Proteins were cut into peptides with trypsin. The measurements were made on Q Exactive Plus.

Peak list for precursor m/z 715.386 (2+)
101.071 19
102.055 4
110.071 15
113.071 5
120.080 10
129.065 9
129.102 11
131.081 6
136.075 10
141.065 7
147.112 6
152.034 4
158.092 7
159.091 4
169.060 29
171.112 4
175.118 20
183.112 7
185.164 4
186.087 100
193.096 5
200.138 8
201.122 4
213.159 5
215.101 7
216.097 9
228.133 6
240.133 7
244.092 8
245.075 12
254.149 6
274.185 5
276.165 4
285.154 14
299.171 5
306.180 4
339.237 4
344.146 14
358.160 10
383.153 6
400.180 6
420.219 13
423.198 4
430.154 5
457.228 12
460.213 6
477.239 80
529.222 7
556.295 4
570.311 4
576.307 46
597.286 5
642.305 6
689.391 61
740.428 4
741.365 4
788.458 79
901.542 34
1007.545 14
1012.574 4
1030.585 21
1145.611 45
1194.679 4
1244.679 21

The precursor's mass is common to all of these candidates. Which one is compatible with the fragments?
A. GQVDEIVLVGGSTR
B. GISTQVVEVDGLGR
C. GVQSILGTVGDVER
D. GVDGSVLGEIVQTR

GQVDEIVLVGGSTR, choice A.

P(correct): 0.99
Peak annotations:
175.118 → y1
276.165 → y2
420.219 → y4
477.239 → y5
576.307 → y6
689.391 → y7
788.458 → y8
901.542 → y9
1030.585 → y10
1145.611 → y11
1244.679 → y12
186.087 → b2
285.154 → b3
400.180 → b4
529.222 → b5
642.305 → b6
460.213 → y5-NH3
1012.574 → y10-H2O
169.060 → b2-NH3
383.153 → b4-NH3
158.092 → a2
185.164 → int(IV-CO)
200.138 → int(QV-CO)
213.159 → int(IV)
215.101 → int(VD)
228.133 → int(QV)
245.075 → int(DE)
344.146 → int(VDE)
358.160 → int(DEI)
457.228 → int(VDEI)
101.071 → immonium Q
102.055 → immonium E